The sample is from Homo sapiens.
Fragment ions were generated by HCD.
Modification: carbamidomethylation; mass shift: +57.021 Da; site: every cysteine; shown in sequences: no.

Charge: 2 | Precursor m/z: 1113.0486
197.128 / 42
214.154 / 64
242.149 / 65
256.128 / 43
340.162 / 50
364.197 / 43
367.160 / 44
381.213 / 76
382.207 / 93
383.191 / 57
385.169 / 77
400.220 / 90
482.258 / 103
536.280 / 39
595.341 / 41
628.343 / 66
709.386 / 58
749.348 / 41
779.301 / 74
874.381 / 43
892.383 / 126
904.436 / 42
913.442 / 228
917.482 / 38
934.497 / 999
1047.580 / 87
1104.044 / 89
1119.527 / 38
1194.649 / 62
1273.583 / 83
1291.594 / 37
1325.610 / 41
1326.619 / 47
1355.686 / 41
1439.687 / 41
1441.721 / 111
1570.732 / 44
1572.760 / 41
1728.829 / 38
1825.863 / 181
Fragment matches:
y8: 934.497
y16 2+: 913.442
y16: 1825.863
y12: 1441.721
y4: 482.258
b4-H2O: 382.207
b4: 400.220
prec-H2O 2+: 1104.044
y9: 1047.580
b12-H2O: 1273.583
internal-PGTE: 385.169
y3: 381.213
b2: 242.149
a2: 214.154
y10: 1194.649
y6: 709.386
b4-NH3: 383.191
internal-PQN: 340.162
y13: 1570.732
internal-GTP: 256.128
y16-H2O 2+: 904.436
y5: 595.341
b6-H2O: 536.280
y15: 1728.829
y8-NH3: 917.482
b12: 1291.594
Possible peptides:
1) QLGTPGTESCFIPQNLTSFK: 0.99
Modified residues: only the fixed ones
Error: -0.3 ppm
Organism: Homo sapiens
Neutral mass: 2224.083 Da
Order taken from the database: Q1-L2, G3-T4, G6-T7, S9-C10, P13-Q14, S18-K20